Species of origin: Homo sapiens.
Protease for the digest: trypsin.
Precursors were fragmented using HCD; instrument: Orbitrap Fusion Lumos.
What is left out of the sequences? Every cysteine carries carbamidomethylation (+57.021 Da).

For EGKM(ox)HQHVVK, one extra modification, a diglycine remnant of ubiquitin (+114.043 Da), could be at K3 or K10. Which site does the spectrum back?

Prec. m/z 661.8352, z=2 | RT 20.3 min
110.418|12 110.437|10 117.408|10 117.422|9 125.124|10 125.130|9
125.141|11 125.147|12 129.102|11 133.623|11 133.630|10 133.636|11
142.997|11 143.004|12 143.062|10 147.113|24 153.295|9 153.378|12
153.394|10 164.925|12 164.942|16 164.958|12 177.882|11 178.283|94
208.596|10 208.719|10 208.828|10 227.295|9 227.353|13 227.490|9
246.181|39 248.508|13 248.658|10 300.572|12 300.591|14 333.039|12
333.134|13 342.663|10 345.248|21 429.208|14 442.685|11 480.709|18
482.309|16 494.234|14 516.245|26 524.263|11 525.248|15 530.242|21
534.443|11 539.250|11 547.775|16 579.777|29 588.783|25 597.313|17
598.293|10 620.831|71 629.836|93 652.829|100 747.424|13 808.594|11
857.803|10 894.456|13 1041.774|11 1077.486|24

y1+ at 147.113, y2+ at 246.181 and b9++ at 588.783 can be matched with the modification on K3, but not with it on K10. So it is K3: EGK(gg)M(ox)HQHVVK.

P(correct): 0.99
Ions assigned:
y1-H2O+: 129.10
y1+: 147.11
y2+: 246.18
y3+: 345.25
b3+: 429.21
b7-H2O++: 480.71
y4+: 482.31
b8-H2O++: 530.24
b8++: 539.25
b9-H2O++: 579.78
b9++: 588.78
y9++: 597.31
precursor-CH4SO++: 629.84
precursor-H2O++: 652.83
y6+: 747.42
y7+: 894.46
b8+: 1077.49